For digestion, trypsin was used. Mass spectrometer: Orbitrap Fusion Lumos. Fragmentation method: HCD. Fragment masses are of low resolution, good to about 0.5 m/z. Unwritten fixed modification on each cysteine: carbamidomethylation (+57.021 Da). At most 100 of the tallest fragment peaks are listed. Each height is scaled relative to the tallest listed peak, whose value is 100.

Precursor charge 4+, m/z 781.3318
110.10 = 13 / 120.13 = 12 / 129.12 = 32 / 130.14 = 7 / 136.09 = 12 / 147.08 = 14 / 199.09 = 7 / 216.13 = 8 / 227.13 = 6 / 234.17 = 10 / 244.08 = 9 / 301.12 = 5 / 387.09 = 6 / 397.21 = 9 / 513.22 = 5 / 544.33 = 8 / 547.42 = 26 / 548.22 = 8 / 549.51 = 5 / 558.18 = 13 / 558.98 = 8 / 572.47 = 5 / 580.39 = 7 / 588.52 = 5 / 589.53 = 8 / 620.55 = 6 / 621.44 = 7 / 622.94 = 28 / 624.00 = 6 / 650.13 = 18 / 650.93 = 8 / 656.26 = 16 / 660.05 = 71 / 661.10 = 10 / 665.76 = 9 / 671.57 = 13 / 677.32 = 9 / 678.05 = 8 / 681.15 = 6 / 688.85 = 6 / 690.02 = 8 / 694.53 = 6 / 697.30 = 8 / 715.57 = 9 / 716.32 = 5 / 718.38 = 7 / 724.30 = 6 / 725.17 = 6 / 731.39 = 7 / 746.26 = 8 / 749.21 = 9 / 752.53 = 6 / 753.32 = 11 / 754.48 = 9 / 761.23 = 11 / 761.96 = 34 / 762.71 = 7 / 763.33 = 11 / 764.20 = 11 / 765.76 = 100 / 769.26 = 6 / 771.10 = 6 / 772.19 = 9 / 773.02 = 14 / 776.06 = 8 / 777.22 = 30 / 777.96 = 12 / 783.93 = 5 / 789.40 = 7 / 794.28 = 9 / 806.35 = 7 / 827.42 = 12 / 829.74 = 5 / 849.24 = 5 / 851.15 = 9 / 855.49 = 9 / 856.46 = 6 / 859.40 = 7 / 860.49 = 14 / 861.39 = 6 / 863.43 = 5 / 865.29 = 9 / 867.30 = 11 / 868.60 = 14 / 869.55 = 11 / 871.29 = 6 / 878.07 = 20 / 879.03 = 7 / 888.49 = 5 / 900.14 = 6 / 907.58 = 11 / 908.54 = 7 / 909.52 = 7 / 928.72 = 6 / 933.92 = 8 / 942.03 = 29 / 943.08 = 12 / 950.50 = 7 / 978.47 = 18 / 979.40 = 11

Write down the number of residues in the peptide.
Length: 24 residues.

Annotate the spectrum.
Imm-H 110.10; Imm-F 120.13; y1-H2O 129.12; Imm-Y 136.09; y1 147.08; y2-H2O 216.13; y2 234.17; b3 301.12; y3 397.21; y4 544.33; y8++ 547.42; b10++ 622.94; b6 718.38; b12++ 761.96; precursor-H2O++++ 777.22; b13++ 827.42; b7 865.29; y6 867.30; b14++ 878.07; b15++ 942.03; b8 978.47; b8 isotope 979.40

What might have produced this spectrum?
KGDQCEFLHEYDMTKM[+15.9949]PECYFYSK
Posterior probability: 0.95
Close rivals: nothing close

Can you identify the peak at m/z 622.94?
For m/z 622.94, the assignment is b10++: the first 10 residues (KGDQCEFLHE), charge 2+.

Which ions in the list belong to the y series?
y1, y2, y3, y4, y6 and y8.

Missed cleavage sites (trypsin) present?
Yes, 2; the enzyme did not cut after K1 and K15.